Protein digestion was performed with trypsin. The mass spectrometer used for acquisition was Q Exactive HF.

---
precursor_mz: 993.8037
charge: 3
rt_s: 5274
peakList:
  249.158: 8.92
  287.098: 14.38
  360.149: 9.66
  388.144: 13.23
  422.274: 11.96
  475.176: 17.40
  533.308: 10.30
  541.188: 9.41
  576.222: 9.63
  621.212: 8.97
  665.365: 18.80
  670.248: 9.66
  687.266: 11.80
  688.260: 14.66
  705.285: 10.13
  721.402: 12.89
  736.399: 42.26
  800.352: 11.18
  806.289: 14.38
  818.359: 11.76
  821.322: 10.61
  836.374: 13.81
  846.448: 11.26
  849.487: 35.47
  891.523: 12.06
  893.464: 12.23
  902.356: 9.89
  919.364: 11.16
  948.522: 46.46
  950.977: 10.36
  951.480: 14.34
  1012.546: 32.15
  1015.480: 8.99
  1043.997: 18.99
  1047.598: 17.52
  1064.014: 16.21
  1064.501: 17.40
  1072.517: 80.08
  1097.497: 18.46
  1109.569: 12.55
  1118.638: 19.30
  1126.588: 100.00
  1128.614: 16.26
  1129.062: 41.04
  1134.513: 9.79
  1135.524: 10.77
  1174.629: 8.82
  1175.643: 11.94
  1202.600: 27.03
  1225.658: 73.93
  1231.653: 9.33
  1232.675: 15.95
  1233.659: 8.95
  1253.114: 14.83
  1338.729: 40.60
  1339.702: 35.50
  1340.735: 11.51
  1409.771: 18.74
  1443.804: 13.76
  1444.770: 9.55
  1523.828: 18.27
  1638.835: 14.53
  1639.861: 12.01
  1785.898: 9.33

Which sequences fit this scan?
STNGDTFLGGEDFDNALVNYLANEFKK
Confidence in the match: very strong, 99%
Other candidates: none found

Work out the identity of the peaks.
NGD internal (287.098) | b4 (360.149) | TNGD internal (388.144) | y3 (422.274) | b5 (475.176) | y4-H2O (533.308) | b6 (576.222) | y5 (665.365) | b7-H2O (705.285) | y6 (736.399) | b8-H2O (818.359) | b8 (836.374) | y7 (849.487) | y15++ (893.464) | y16++ (950.977) | y16++ isotope (951.480) | y8 (1012.546) | y17++ (1015.480) | y18++ (1043.997) | y19-NH3++ (1064.014) | y19++ (1072.517) | y9-NH3 (1109.569) | y9 (1126.588) | y20++ (1129.062) | y21++ (1202.600) | y10 (1225.658) | y22++ (1253.114) | y11 (1338.729) | y12 (1409.771) | y13 (1523.828) | y14 (1638.835) | y15 (1785.898)

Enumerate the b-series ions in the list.
b4, b5, b6 and b8.

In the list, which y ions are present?
y3, y5, y6, y7, y8, y9, y10, y11, y12, y13, y14, y15, y16, y17, y18, y19, y20, y21 and y22.

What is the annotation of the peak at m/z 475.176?
That's b5 at m/z 475.176, in other words the first 5 residues (STNGD), charge 1+.

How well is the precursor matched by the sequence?
Referenced to the computed m/z of 993.8051, the error is -1.4 ppm.